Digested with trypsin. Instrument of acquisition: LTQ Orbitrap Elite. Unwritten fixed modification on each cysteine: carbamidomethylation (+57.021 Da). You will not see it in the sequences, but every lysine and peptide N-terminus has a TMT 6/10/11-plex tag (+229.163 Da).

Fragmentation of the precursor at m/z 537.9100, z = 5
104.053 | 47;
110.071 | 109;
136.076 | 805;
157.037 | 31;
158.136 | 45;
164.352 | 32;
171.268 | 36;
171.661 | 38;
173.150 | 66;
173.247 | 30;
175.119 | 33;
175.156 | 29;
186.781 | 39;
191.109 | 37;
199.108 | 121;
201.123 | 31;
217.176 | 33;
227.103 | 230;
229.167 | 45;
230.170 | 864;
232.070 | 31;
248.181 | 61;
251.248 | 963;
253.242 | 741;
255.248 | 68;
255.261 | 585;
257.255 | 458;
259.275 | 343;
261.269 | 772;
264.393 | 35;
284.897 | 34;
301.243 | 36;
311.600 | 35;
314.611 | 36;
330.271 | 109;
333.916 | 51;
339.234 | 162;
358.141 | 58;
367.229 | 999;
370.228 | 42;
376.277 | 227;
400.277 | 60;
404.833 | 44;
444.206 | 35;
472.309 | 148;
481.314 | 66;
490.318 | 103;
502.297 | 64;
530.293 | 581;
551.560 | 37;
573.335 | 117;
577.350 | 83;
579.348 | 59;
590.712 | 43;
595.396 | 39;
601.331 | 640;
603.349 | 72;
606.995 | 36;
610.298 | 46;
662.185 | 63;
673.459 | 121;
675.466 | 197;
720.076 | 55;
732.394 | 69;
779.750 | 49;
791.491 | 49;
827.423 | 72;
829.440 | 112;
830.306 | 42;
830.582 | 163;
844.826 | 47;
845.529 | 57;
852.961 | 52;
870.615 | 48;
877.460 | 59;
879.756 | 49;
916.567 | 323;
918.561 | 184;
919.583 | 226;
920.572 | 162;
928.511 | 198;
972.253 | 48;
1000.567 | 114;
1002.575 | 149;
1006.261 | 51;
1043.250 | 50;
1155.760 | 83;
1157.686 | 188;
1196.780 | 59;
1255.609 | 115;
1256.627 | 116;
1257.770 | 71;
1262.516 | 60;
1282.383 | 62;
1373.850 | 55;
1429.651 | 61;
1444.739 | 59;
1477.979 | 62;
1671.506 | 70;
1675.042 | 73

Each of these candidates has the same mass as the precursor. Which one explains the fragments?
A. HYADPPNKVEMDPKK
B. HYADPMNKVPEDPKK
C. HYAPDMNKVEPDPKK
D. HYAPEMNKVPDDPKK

Option D: HYAPEMNKVPDDPKK. b and y ions that find a matching peak: 6 for A, 5 for B, 5 for C and 8 for D.

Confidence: secure
Marked peaks: 104.053 [imm. M], 110.071 [imm. H], 136.076 [imm. Y], 230.170 [whole tag], 339.234 [a1], 358.141 [int. PEM], 367.229 [b1], 376.277 [y1], 502.297 [a2], 530.293 [b2], 573.335 [a3], 579.348 [y6^2+], 601.331 [b3], 603.349 [int. MNK], 732.394 [int. EMNK], 827.423 [b5], 829.440 [int. PEMNK], 830.582 [y3], 928.511 [int. PEMNKV], 1157.686 [y6]